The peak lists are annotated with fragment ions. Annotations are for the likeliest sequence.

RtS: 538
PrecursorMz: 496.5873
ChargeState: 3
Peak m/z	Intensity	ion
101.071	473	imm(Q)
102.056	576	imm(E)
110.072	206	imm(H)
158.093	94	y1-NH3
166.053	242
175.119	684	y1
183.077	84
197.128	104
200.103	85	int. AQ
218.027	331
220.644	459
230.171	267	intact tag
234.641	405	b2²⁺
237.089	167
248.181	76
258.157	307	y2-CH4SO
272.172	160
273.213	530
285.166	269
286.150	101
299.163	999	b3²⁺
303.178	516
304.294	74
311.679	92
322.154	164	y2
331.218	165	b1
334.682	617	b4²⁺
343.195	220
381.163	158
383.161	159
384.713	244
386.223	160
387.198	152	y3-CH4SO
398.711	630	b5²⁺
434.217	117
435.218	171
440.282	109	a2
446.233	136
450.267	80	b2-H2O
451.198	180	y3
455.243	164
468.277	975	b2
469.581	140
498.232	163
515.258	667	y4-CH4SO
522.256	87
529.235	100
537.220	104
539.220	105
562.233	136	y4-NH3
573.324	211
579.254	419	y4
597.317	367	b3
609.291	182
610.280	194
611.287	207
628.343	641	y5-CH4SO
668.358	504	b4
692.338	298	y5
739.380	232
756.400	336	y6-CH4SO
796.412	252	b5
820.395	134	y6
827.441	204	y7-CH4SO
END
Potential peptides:
  (tmt)-THEAQIQEM(ox)R, 0.99
Mods: a TMT 6/10/11-plex tag on the N-terminus and oxidation on M9
Molecular formula: C58[13C]4H103N18[15N]O21S
Monoisotopic mass: 1486.7401 Da
Intensity explained: 63%
Cleavages seen: 9 of 9
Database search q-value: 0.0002
Protein: Myosin-9 (Myh9, Q62812)
Protein positions: 1182-1191
Order not shown by the fragments: none

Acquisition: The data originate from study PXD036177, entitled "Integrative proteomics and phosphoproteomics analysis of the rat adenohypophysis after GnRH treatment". The specimen is from Rattus norvegicus. Conditions of this sample: material: adenohypophysis; multiplexed conditions: negative control and GnRH (gonadorelin) treated. The enzyme used for digestion was trypsin. The instrument was Q Exactive HF, and the fragmentation method was HCD.